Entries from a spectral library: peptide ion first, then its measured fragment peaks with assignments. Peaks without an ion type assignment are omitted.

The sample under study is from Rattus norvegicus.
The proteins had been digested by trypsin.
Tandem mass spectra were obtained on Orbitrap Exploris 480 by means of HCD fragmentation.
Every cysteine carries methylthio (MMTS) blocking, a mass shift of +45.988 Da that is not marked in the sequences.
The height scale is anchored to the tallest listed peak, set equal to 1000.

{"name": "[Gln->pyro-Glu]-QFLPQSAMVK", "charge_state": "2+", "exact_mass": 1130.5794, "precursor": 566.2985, "moz": [120.08,129.10,130.09,147.11,246.18,372.19,380.70,448.25,535.29,663.36,760.40,886.41], "I": [800,497,248,448,92,100,1000,220,400,174,878,196], "annotation": ["immonium F","y1-H2O","y1-NH3","y1","y2","b3","y7^2+","y4","y5","y6","y7","b8"]}
Probability: 99%

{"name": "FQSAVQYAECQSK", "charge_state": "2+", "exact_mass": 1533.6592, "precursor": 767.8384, "moz": [120.08,129.10,130.09,147.11,259.11,276.13,416.19,511.21,640.24,711.28,874.34,985.37,1002.40,1101.46,1172.52,1259.54], "I": [1000,390,253,795,205,782,252,260,205,262,380,178,379,386,262,989], "annotation": ["immonium F","y1-H2O","y1-NH3","y1","b2-NH3","b2","b4-H2O","y4","y5","y6","y7","y8-NH3","y8","y9","y10","y11"]}
Probability: 99%

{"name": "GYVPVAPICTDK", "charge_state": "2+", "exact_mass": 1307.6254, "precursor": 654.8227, "moz": [129.10,136.08,147.11,169.13,183.15,193.10,197.13,211.14,221.09,268.17,282.18,320.16,360.14,361.66,365.22,397.18,461.19,495.24,512.18,544.78,576.21,625.27,627.30,704.32,722.32,775.35,793.36,892.43,989.48,1088.54], "I": [14,31,21,376,24,438,283,17,687,205,16,104,13,21,21,15,15,729,98,24,69,14,34,33,588,27,623,180,1000,15], "annotation": ["y1-H2O","immonium Y","y1","int(VP-CO)","int(PI-CO)","a2","int(VP)","int(PI)","b2","int(PVA)","int(API)","b3","int(PIC)","y6^2+","int(PVAP)","y7^2+","int(PICT)","y9^2+","y4","y10^2+","int(PICTD)","y5","int(PVAPIC)","y6-H2O","y6","y7-H2O","y7","y8","y9","y10"]}
Probability: 99%

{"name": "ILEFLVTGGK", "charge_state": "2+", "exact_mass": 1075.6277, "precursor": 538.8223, "moz": [120.08,129.10,199.18,227.18,261.16,362.20,390.20,417.22,461.27,574.36,721.43,832.46,850.46,963.54], "I": [1000,93,749,352,124,230,87,862,148,129,294,79,855,307], "annotation": ["immonium F","y1-H2O","a2","b2","y3","y4","int(LEF)","y8-NH3^2+","y5","y6","y7","y8-H2O","y8","y9"]}
Probability: 99%

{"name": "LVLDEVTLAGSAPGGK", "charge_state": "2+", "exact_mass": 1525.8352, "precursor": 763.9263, "moz": [185.16,201.12,204.14,213.16,229.12,245.08,261.16,326.25,328.19,340.20,344.14,358.16,358.21,429.24,441.27,457.23,516.28,552.31,570.31,573.30,626.32,641.39,644.34,649.35,669.39,752.43,757.42,770.43,840.47,858.47,865.52,957.54,1068.59,1086.57,1201.61,1296.68,1314.69], "I": [805,40,58,877,144,57,57,77,64,39,71,233,913,207,154,256,104,41,182,653,39,32,772,80,73,80,439,139,46,1000,46,399,33,224,451,32,439], "annotation": ["a2","int(VT)","y2","b2","int(LD)","int(DE)","y3","b3","int(VLD)","y4-H2O","int(DEV)","int(LDE)","y4","y5","b4","int(VLDE)","y6","b5-H2O","b5","y7","y8-H2O","a6","y8","y14-NH3^2+","b6","b7-H2O","y9","b7","y10-H2O","y10","b8-H2O","y11","y12-H2O","y12","y13","y14-H2O","y14"]}
Probability: 99%